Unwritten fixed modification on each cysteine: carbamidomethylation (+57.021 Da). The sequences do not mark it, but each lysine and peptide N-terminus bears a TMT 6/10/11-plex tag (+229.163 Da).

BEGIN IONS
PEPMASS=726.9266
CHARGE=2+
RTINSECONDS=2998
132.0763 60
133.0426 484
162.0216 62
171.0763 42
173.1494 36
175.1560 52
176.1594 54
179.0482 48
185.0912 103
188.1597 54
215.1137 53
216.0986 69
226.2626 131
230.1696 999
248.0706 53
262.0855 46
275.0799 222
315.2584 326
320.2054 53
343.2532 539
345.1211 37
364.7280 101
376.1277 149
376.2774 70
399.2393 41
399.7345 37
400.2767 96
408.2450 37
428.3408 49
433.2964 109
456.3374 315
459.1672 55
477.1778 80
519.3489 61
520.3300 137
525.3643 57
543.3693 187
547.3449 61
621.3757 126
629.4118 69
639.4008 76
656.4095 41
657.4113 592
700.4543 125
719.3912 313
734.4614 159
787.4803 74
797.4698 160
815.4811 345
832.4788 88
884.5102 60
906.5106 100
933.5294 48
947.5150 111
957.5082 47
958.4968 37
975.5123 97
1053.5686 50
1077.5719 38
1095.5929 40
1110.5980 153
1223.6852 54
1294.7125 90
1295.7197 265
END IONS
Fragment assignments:
376.2774 → y1
433.2964 → y2
520.3300 → y3
621.3757 → y4
734.4614 → y5
906.5106 → y7
1053.5686 → y8
1110.5980 → y9
343.2532 → b1
400.2767 → b2
547.3449 → b3
719.3912 → b5
832.4788 → b6
933.5294 → b7
1077.5719 → b9
315.2584 → a1
519.3489 → a3
230.1696 → intact tag
Peptide candidates:
1. LGFGDLTSGK | 0.99
Calculated mass: 1451.8390 Da
Error: -0.2 ppm
Matched intensity: 41%
From protein: Cytochrome c oxidase assembly protein COX19 (COX19, Q49B96)
Location: 76-85
Taxon: Homo sapiens
Measured neutral mass: 1451.839 Da
Residues whose order the peaks leave open: G4-D5

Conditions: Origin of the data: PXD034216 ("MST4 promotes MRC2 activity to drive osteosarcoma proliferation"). Origin (species): Homo sapiens. Sample details: strain: SaOS-2; material: osteosarcoma cells; tmt mix: MST4 overexpression and empty vector control, three replicates each. Enzyme: trypsin. Spectra were recorded on Orbitrap Fusion using HCD fragmentation.